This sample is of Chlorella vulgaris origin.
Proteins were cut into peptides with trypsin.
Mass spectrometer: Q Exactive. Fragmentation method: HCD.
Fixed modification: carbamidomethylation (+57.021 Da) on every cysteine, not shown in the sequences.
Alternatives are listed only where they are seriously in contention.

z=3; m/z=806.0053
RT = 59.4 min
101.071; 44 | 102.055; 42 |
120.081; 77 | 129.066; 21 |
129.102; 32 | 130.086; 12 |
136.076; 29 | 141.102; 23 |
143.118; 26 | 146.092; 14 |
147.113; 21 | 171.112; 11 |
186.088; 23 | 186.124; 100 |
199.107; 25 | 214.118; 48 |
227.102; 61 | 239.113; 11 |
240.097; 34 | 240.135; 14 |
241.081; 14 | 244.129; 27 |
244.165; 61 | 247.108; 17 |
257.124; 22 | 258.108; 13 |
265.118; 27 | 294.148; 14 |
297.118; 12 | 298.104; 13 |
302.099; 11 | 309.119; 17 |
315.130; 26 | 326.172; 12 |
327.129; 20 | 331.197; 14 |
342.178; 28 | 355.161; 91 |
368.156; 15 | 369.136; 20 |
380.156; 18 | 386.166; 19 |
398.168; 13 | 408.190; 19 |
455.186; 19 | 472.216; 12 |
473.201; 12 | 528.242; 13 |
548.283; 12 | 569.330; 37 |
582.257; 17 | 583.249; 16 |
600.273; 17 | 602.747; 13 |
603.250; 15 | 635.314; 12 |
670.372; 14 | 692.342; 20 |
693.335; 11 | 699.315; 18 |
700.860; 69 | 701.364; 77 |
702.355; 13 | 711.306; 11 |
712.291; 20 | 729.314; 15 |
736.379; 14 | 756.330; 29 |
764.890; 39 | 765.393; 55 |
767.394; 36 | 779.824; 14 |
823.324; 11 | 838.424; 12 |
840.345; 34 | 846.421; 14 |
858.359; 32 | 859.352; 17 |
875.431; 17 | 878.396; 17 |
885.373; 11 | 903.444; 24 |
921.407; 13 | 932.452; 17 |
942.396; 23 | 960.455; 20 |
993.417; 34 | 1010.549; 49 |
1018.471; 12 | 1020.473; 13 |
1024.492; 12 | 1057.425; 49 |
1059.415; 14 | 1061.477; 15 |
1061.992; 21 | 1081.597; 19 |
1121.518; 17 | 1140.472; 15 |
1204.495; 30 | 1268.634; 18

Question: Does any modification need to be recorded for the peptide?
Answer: Yes. Modification(s): deamidation on N13 and oxidation on M21.

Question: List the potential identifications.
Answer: QQSAGQEEPEQFN(deam)GEGSGFNM(ox)K
Confidence: 99%

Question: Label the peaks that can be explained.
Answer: 101.071: a(1); 102.055: immonium E; 120.081: immonium F; 129.102: y(1)-18; 130.086: y(1)-17; 147.113: y(1); 239.113: b(2)-18; 240.097: b(2)-17; 257.124: b(2); 294.148: y(2); 297.118: GQE-18 internal; 302.099: N(deam)GE internal; 315.130: GQE internal; 327.129: b(3)-17; 355.161: PEQ internal; 386.166: AGQE internal; 398.168: b(4)-17; 408.190: y(3); 455.186: b(5)-17; 472.216: b(5); 548.283: y(5)-64; 582.257: b(6)-18; 583.249: b(6)-17; 600.273: b(6); 602.747: y(11)^2; 603.250: y(11)^2 M+1; 635.314: y(6)-64; 699.315: y(6); 711.306: b(7)-18; 712.291: b(7)-17; 729.314: b(7); 756.330: y(7); 779.824: y(14)^2; 840.345: b(8)-18; 858.359: b(8); 878.396: y(9)-64; 885.373: y(8); 942.396: y(9); 1057.425: y(10); 1204.495: y(11)

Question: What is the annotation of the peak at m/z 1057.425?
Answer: The identity of the m/z 1057.425 peak is y(10): the last 10 residues (NGEGSGFNMK), charge 1+.